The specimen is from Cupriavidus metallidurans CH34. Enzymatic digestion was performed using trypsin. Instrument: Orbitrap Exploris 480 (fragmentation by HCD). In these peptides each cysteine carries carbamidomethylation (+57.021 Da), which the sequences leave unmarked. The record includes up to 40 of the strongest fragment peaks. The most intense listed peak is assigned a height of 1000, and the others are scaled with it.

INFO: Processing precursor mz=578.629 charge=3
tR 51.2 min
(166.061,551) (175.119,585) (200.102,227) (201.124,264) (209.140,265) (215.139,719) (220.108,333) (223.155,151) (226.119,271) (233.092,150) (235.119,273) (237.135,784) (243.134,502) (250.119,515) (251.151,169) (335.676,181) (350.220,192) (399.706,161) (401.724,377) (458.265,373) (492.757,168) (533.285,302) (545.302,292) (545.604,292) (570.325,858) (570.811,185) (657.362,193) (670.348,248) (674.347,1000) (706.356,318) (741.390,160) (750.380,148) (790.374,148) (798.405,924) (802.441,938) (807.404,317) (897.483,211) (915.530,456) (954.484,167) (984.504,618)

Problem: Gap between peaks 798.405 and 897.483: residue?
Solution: A gap of 99.078 fits valine (V), residue mass 99.068.

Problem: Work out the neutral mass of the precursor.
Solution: 1732.865 Da, found by subtracting 1.00728 from the m/z and multiplying the difference by 3.

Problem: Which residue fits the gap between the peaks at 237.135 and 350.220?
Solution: The match is leucine or isoleucine (L/I): gap 113.085, residue mass 113.084.

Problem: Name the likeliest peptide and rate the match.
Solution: VHLEDGVSVGAHCVVR
Probability: 99%
Other possibilities: none

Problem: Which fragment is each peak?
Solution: y7 = 798.405; b2 = 237.135; y9 = 984.504; y1 = 175.119; y4 = 533.285; y15+++ = 545.604; a2 = 209.140; y5 = 670.348; y8 = 897.483; b3 = 350.220; y11++ = 570.811; y5++ = 335.676; y9++ = 492.757; y7++ = 399.706; y6 = 741.390; b7 = 750.380